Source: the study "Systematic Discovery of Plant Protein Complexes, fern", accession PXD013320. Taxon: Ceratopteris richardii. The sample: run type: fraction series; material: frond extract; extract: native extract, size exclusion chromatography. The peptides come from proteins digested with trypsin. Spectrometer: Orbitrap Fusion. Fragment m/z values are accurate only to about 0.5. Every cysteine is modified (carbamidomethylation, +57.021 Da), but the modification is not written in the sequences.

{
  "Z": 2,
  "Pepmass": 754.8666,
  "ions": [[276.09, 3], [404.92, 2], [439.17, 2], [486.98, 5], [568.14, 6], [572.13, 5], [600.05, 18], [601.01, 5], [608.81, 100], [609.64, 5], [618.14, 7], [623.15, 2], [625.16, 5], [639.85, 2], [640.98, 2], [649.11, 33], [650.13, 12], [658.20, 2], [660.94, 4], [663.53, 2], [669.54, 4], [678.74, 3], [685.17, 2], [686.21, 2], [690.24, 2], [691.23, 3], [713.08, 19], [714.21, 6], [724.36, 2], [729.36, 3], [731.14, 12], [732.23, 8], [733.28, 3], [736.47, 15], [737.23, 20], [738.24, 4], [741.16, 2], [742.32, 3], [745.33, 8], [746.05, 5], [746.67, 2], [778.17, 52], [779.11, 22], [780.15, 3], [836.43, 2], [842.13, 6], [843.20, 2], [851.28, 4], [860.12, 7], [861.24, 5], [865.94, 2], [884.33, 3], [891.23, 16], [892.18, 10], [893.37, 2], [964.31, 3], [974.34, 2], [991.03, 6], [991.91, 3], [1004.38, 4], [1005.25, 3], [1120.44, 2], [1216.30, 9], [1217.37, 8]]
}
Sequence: EYPDLIEPFETR
Chance of being right: 0.99
Mods: none; Chemical formula: C69H101N15O23; Backbone bonds with an ion: 8 of 11
Labelled peaks:
276.09 y2
404.92 y3
649.11 y5
778.17 y6
891.23 y7
1004.38 y8
608.81 y10^2
690.24 y11^2
618.14 b5
731.14 b6
860.12 b7
486.98 b4-H2O
600.05 b5-H2O
713.08 b6-H2O
842.13 b7-H2O
1216.30 y10 or b10-NH3
650.13 y5 iso1
714.21 b6-H2O iso1
779.11 y6 iso1
843.20 b7-H2O iso1
861.24 b7 iso1
892.18 y7 iso1
1005.25 y8 iso1